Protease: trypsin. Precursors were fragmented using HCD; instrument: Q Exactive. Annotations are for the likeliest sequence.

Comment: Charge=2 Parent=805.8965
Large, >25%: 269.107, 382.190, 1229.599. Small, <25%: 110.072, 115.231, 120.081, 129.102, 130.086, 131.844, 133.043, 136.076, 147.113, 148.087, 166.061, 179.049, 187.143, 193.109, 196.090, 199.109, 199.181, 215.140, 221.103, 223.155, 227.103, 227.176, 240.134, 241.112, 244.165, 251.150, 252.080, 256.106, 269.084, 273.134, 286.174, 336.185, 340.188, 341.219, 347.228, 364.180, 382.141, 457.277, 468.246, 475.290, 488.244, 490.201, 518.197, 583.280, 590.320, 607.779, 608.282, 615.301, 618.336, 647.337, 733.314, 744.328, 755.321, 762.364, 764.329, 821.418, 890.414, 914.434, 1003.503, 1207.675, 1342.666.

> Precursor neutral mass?
In daltons, 1609.778, from (m/z − 1.00728) × 2.

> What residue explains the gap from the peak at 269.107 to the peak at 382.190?
The gap is 113.083, which matches leucine or isoleucine (L/I), residue mass 113.084.

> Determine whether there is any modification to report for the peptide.
No, none.

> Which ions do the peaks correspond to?
147.113 is y(1), 347.228 is y(3), 475.290 is y(4), 590.320 is y(5), 647.337 is y(6), 762.364 is y(7), 890.414 is y(8), 1003.503 is y(9), 1229.599 is y(11), 615.301 is y(11) 2+, 1342.666 is y(12), 269.107 is b(2), 382.190 is b(3), 608.282 is b(5), 129.102 is y(1)-H2O, 130.086 is y(1)-NH3, 457.277 is y(4)-H2O, 364.180 is b(3)-H2O, 241.112 is a(2), 199.109 is internal PE-CO, 223.155 is internal HL-CO, 227.103 is internal PE, 251.150 is internal HL, 340.188 is internal LPE, 468.246 is internal PELQ, 110.072 is imm. H

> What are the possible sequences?
#1 MHLPELQDGDQTVK	very strong, 99%

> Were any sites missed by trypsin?
There are none.

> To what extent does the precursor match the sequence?
The mass error is +0.9 ppm, as the calculated m/z is 805.8958.

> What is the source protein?
Complement C4 (LOC106573398, A0ABM3EVL7), residues 398 to 411.

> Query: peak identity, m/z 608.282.
That's b(5) at m/z 608.282, in other words the first 5 residues (MHLPE), charge 1+.